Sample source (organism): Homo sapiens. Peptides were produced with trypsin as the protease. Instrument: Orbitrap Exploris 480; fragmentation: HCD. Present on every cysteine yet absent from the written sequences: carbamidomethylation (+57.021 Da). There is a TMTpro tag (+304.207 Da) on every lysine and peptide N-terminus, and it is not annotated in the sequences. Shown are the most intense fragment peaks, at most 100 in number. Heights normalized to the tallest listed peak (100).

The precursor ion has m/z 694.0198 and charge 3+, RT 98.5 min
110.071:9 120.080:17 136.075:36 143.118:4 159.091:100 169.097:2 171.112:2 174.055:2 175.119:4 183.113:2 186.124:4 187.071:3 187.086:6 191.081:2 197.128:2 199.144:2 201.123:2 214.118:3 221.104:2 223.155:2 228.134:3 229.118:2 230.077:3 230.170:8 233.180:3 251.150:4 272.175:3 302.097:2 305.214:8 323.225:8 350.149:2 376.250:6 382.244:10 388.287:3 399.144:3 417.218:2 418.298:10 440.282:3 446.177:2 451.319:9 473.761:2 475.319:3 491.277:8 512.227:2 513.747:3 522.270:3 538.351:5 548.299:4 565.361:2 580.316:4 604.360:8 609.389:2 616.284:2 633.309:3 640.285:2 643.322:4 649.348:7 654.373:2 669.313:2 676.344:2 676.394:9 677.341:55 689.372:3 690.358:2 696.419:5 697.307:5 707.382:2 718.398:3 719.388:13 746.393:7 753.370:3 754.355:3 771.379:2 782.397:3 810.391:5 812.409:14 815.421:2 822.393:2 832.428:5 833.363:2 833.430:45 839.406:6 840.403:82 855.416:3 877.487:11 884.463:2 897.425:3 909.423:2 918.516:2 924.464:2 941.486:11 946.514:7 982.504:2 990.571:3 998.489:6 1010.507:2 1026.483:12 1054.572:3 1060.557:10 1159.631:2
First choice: ADGEYWLGLQNM[Oxidation]HLL (99%)
Chemical formula: C88[13C]7H143N21[15N]2O27S; Theoretical neutral mass: 2079.0420 Da; Mass error: -2.1 ppm; Intensity explained: 58%; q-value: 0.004; Protein match: Microfibril-associated glycoprotein 4 (MFAP4, P55083); Location: 106-120; Taxon: Homo sapiens; Cleavage: one end was not made by the enzyme; Residues the ladder does not order: N11-M12, H13-L15
Annotation:
immonium H	110.071
immonium Y	136.075
internal LG-28	143.118
immonium W	159.091
internal LG	171.112
internal GE	187.071
internal HL-28	223.155
internal HL	251.150
internal DGE	302.097
intact tag	305.214
internal YW	350.149
b1	376.250
y3	382.244
internal NM[Oxidation]H	399.144
b2	491.277
internal NM[Oxidation]HL	512.227
b3	548.299
y5	643.322
a4	649.348
b4	677.341
y6-64	707.382
y6-17	754.355
y6	771.379
a5	812.409
b5-18	822.393
b5	840.403
y8-64	877.487
y7	884.463
y8-17	924.464
y8	941.486
y9-64	990.571
a6	998.489
b6	1026.483
y9	1054.572